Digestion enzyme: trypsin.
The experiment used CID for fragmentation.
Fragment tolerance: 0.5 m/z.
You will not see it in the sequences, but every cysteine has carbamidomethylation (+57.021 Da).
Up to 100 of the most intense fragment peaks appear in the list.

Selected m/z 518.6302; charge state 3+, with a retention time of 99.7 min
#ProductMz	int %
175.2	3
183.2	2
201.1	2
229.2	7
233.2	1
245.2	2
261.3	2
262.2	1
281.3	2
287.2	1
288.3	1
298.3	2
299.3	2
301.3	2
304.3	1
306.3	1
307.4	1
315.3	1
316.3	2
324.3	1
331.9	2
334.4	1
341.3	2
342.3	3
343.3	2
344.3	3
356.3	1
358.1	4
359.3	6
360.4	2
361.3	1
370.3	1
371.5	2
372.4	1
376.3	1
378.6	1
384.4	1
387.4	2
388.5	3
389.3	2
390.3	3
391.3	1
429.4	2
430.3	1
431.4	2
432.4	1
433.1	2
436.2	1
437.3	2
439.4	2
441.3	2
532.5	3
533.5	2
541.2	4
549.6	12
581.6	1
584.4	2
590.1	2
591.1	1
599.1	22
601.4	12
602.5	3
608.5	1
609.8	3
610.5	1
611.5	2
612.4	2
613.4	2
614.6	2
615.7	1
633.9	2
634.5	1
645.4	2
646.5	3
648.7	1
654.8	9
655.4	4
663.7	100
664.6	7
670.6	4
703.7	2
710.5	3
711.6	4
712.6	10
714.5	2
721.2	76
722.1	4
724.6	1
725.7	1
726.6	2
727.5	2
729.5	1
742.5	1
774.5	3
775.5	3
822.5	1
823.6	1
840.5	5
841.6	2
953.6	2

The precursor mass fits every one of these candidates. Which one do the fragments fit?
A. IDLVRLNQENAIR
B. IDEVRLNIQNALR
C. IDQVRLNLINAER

Candidate B, IDEVRLNIQNALR. b and y ions that find a matching peak: 14 for A, 19 for B and 16 for C.

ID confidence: 0.99
Annotated peaks:
175.2: y1+
359.3: y3+
601.4: y5+
714.5: y6+
549.6: y9++
599.1: y10++
663.7: y11++
721.2: y12++
229.2: b2+
726.6: b6+
840.5: b7+
953.6: b8+
342.3: y3-NH3+
712.6: y12-NH3++
201.1: a2+
654.8: y11-H2O++ or y11-NH3++
360.4: y3+ iso1
602.5: y5+ iso1
841.6: b7+ iso1